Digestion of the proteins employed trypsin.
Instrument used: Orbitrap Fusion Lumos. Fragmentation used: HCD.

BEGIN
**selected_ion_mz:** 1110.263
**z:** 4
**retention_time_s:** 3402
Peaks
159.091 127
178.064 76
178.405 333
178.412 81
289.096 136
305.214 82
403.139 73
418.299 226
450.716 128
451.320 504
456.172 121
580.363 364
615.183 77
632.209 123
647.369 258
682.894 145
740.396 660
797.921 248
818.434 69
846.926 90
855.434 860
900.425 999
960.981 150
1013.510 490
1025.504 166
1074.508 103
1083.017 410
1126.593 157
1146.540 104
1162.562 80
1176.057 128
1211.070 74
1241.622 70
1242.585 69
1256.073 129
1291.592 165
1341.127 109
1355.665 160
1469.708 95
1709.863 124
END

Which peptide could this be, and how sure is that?
[+304.2071]-IGGDGNNK[+304.2071]DDDPNEDWC[+57.0215]AVC[+57.0215]QNGGDLLC[+57.0215]C[+57.0215]EK[+304.2071]
Certainty: high

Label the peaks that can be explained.
y1 (451.320); y2 (580.363); y3 (740.396); y4 (900.425); y4^2 (450.716); y5 (1013.510); y6 (1126.593); y7 (1241.622); y9 (1355.665); y10 (1469.708); b1 (418.299); b4 (647.369); b6 (818.434); b8^2 (682.894); b10^2 (797.921); b11 (1709.863); b11^2 (855.434); b13^2 (960.981); b14^2 (1025.504); b15^2 (1083.017); b16^2 (1176.057); b17^2 (1256.073); b18^2 (1291.592); b19^2 (1341.127); b11-NH3^2 (846.926); b15-NH3^2 (1074.508); internal-C[+57.0215]Q (289.096); internal-C[+57.0215]QN (403.139); internal-DPNE (456.172); immonium W (159.091); tag ion (305.214)

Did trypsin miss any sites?
n = 1; after K8.